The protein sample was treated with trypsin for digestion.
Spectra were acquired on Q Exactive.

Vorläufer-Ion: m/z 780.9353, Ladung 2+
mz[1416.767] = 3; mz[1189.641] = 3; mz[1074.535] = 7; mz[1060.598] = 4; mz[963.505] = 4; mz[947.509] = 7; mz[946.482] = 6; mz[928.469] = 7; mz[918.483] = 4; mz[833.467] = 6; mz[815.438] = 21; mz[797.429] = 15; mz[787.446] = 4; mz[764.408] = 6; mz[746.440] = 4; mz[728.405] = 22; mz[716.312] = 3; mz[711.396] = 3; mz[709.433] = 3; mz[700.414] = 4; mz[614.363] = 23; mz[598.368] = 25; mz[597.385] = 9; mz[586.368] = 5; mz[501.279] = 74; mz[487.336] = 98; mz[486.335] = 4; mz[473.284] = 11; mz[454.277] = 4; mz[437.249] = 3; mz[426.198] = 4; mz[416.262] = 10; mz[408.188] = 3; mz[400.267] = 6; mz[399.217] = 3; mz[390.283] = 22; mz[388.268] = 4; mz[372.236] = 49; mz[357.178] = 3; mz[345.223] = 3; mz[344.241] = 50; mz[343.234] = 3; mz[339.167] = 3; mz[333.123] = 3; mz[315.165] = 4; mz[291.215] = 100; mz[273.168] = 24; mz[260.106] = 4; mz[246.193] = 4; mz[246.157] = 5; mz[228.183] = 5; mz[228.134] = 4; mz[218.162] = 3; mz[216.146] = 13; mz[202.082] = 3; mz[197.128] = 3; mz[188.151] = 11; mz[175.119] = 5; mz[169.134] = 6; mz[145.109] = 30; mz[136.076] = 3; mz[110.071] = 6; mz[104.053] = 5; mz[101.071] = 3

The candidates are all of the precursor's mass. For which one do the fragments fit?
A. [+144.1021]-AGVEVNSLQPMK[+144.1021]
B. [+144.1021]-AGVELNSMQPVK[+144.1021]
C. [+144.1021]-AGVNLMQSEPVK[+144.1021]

The peptide is [+144.1021]-AGVELNSMQPVK[+144.1021] (B).

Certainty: firm
Assigned peaks: imm(Q) (101.071), imm(M) (104.053), intact tag (145.109), int(PV-28) (169.134), a1 (188.151), int(PV) (197.128), int(NS) (202.082), b1 (216.146), int(LN) (228.134), int(MQ) (260.106), b2 (273.168), y1 (291.215), int(LNS) (315.165), int(NSM) (333.123), int(ELN-18) (339.167), a3 (344.241), int(ELN) (357.178), b3 (372.236), y2 (390.283), a4 (473.284), y3 (487.336), b4 (501.279), a5 (586.368), y4-18 (597.385), y4-17 (598.368), b5 (614.363), a6 (700.414), b6 (728.405), y5 (746.440), a7 (787.446), b7-18 (797.429), b7 (815.438), y6 (833.467), a8 (918.483), b8-18 (928.469), b8 (946.482), y7 (947.509), y8 (1060.598), b9 (1074.535), y9 (1189.641)